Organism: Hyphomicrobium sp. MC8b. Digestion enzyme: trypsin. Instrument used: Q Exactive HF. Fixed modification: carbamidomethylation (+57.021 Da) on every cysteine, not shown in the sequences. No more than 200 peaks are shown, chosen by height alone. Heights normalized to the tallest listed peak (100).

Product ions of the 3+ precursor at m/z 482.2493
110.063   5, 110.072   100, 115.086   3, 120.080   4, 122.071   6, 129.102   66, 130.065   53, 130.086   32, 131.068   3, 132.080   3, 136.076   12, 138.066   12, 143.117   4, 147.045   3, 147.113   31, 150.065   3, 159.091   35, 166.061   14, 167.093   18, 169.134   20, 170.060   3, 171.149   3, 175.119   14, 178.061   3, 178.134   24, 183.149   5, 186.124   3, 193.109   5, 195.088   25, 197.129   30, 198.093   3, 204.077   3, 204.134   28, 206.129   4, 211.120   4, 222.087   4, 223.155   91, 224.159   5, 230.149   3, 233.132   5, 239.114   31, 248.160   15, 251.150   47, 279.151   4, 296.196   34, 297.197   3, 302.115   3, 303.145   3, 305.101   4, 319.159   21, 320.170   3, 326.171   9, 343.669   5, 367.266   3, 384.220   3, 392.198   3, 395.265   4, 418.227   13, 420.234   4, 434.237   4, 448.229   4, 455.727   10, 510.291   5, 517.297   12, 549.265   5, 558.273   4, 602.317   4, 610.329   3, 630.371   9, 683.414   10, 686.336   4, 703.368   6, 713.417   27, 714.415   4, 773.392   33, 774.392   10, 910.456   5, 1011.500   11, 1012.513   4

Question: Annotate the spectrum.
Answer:
H immonium: 110.07
y1-H2O: 129.10
W immonium: 159.09
y1-NH3: 130.09
y1: 147.11
b2: 239.11
y2: 248.16
Y immonium: 136.08
b8: 1011.50
PID internal: 326.17
y4: 549.27
b5^2+: 343.67
b5: 686.34
a2: 211.12
YRQ internal: 448.23
b8 13C: 1012.51
y3: 434.24
b4: 558.27
y2-H2O: 230.15
b6^2+: 392.20

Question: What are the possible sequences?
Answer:
#1 THYRQPIDWTK, 0.99